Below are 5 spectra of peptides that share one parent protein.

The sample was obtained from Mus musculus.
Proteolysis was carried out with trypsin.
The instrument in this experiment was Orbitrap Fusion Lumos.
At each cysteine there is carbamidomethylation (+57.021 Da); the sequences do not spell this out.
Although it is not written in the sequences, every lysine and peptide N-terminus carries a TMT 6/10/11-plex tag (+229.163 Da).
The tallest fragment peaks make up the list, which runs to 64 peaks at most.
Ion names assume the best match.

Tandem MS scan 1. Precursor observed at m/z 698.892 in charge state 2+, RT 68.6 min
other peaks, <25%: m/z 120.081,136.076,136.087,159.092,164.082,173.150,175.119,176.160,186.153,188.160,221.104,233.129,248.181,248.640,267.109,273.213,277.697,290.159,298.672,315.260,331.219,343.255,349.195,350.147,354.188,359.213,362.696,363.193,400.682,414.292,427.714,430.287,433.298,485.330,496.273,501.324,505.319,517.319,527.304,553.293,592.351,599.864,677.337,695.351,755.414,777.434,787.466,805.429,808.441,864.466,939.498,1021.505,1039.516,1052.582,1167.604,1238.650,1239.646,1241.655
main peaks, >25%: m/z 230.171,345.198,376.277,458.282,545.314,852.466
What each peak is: y1 +K at 376.277 | y2 +E at 505.319 | y3 +S at 592.351 | y4 +Y at 755.414 | y5 +P at 852.466 | y6 +S at 939.498 | y7 +L at 1052.582 | b1 +D at 345.198 | b2 +L at 458.282 | b3 +S at 545.314 | b5 +PY at 805.429 | b7 +SE at 1021.505 | b3-H2O at 527.304 | a2 at 430.287 | a3 at 517.319 | a5 at 777.434 | imm. Y at 136.076 | cleaved tag at 230.171
Ranking:
  DLSPYSEK (very high, 99%)

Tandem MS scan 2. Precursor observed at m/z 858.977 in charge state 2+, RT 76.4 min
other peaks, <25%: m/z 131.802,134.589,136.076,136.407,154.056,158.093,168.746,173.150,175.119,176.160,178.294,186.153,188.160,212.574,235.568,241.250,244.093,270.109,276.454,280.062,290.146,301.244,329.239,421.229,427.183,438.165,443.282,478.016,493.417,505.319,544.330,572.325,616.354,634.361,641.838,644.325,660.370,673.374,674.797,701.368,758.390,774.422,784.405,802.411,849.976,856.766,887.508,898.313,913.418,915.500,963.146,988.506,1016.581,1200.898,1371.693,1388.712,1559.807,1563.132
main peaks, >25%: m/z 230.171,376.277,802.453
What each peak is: y1 +K at 376.277 | y2 +E at 505.319 | y3 +E at 634.361 | y5 +PA at 802.453 | y7 +TL at 1016.581 | y10 +NEE at 1388.712 | b1 +V at 329.239 | b2 +N at 443.282 | b3 +E at 572.325 | b4 +E at 701.368 | b5 +T at 802.411 | b6 +L at 915.500 | y3-H2O at 616.354 | y10-NH3 at 1371.693 | b5-H2O at 784.405 | a1 at 301.244 | a3 at 544.330 | a4 at 673.374 | a5 at 774.422 | a6 at 887.508 | parent-H2O++ at 849.976 | int. NE at 244.093 | int. PAEE at 427.183 | cleaved tag at 230.171
Ranking:
  VNEETLPAEEK (very high, 99%)

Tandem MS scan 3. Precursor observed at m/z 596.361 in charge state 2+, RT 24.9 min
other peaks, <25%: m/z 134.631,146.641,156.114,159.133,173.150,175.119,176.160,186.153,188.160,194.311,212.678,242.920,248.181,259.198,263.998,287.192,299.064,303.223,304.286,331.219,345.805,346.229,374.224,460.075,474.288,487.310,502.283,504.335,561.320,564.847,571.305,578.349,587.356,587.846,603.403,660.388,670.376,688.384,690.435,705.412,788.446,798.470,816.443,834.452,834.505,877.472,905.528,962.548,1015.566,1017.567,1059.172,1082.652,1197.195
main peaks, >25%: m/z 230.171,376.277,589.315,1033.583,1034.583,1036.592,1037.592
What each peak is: y1 +K at 376.277 | y2 +Q at 504.335 | y3 +V at 603.403 | y4 +S at 690.435 | y6 +SQ at 905.528 | b1 +G at 287.192 | b2 +S at 374.224 | b3 +Q at 502.283 | b4 +S at 589.315 | b5 +V at 688.384 | b6 +Q at 816.443 | y2-NH3 at 487.310 | b4-H2O at 571.305 | b5-H2O at 670.376 | a1 at 259.198 | a2 at 346.229 | a3 at 474.288 | a4 at 561.320 | a5 at 660.388 | a6 at 788.446 | parent-H2O++ at 587.356 | parent-NH3++ at 587.846 | cleaved tag at 230.171
Ranking:
  GSQSVQK (very high, 99%)

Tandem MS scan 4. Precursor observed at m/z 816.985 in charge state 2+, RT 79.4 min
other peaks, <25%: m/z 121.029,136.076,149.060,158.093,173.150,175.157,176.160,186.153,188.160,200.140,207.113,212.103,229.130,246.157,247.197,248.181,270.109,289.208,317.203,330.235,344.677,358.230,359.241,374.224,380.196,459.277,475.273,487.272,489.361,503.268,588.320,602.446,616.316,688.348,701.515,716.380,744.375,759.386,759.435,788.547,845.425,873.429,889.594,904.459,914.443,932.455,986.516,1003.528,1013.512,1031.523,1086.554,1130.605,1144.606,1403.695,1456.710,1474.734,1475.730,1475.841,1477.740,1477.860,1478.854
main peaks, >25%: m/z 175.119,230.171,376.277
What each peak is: y1 +K at 376.277 | y2 +L at 489.361 | y3 +L at 602.446 | y4 +V at 701.515 | y5 +S at 788.547 | y6 +T at 889.594 | b1 +Q at 358.230 | b2 +E at 487.272 | b3 +E at 616.316 | b4 +Q at 744.375 | b5 +T at 845.425 | b6 +S at 932.455 | b7 +V at 1031.523 | b8 +L at 1144.606 | b6-H2O at 914.443 | b7-H2O at 1013.512 | a1 at 330.235 | a2 at 459.277 | a3 at 588.320 | a4 at 716.380 | a6 at 904.459 | a7 at 1003.528 | cleaved tag at 230.171
Ranking:
  QEEQTSVLLK (very high, 99%)

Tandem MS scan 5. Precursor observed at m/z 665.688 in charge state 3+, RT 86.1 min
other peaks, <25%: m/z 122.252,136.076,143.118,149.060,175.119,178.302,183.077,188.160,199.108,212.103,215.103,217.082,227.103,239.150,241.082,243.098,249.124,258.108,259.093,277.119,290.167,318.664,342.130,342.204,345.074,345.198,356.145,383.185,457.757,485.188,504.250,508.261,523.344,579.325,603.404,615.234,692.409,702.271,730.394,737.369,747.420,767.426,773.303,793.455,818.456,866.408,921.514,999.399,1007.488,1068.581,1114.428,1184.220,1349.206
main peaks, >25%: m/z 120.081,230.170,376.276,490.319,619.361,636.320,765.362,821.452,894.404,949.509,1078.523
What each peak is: y1 +K at 376.276 | y2 +N at 490.319 | y3 +E at 619.361 | y4 +Q at 747.420 | y5 +A at 818.456 | b1 +D at 345.198 | b2 +Y at 508.261 | b3 +Q at 636.320 | b4 +E at 765.362 | b5 +E at 894.404 | b6 +I at 1007.488 | b7 +A at 1078.523 | y4-NH3 at 730.394 | a4 at 737.369 | a5 at 866.408 | int. EE-H2O at 241.082 | int. QE at 258.108 | int. EE at 259.093 | imm. Y at 136.076 | cleaved tag at 230.170
Ranking:
  DYQEEIAVAQENK (very high, 99%)

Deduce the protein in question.
Nesprin-1 (Syne1, Q6ZWR6).